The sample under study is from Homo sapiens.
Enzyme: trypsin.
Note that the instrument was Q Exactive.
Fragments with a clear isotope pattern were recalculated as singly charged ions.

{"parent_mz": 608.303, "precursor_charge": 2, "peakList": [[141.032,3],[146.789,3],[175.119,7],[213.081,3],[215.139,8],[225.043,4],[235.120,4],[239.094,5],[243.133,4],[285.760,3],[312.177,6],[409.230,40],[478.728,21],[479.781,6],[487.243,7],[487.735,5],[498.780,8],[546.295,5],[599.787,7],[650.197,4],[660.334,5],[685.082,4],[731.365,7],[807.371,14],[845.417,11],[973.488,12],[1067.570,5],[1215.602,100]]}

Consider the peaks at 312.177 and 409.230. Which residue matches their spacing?
The two peaks differ by 97.053; this matches proline (P), residue mass 97.053.

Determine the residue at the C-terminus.
It is arginine (R).

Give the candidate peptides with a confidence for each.
* LEQNANHPHR	very high, 99%

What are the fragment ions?
175.12	y1
215.14	a2
235.12	internal HP
243.13	b2
312.18	y2
409.23	y3
478.73	y8-NH3²⁺
487.24	y8²⁺
546.30	y4
599.79	precursor-NH3²⁺
660.33	y5
731.37	y6
807.37	b7
845.42	y7
973.49	y8
1215.60	precursor

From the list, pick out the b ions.
b2 and b7.

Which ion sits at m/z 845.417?
The signal at m/z 845.417 corresponds to y7, namely the last 7 residues (NANHPHR), charge 1+.